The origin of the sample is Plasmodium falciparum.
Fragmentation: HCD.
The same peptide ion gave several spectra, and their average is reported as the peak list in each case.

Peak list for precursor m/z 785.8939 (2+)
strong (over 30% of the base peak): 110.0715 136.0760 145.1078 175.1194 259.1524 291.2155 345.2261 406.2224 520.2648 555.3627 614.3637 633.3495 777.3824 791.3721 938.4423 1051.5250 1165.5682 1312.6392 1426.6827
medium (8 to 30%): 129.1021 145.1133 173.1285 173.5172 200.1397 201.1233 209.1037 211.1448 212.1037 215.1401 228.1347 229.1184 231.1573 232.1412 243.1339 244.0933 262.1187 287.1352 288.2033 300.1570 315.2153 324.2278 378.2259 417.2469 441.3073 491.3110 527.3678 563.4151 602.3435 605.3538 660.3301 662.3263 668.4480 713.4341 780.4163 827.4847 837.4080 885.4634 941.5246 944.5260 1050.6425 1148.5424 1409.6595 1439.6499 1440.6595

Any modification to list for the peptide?
Yes. To be listed: an iTRAQ 4-plex tag on the N-terminus.

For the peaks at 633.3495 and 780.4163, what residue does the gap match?
It works out to 147.0668, which fits phenylalanine (F) (residue mass 147.0684).

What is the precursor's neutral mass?
That works out to 1569.773 Da: (m/z − 1.00728) × 2.

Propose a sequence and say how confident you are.
[iTRAQ4plex]-NFNLFMNELER (almost certain, 99%)

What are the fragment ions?
whole tag (145.1078) | y(1) (175.1194) | internal-NL-CO (200.1397) | internal-EL-CO (215.1401) | internal-NL (228.1347) | a(1) (231.1573) | internal-EL (243.1339) | internal-NE (244.0933) | b(1) (259.1524) | internal-FN (262.1187) | y(2)-NH3 (287.1352) | a(2) (378.2259) | b(2) (406.2224) | y(3) (417.2469) | b(3) (520.2648) | a(4) (605.3538) | b(4) (633.3495) | y(5) (660.3301) | p-NH3 2+ (777.3824) | b(5) (780.4163) | y(6) (791.3721) | y(7) (938.4423) | y(8) (1051.5250) | y(9)-NH3 (1148.5424) | y(9) (1165.5682) | y(10) (1312.6392)

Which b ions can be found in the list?
b1, b2, b3, b4 and b5.

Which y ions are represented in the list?
y1, y3, y5, y6, y7, y8, y9 and y10.

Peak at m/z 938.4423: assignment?
The ion y(7) accounts for m/z 938.4423: the last 7 residues (FMNELER), charge 1+.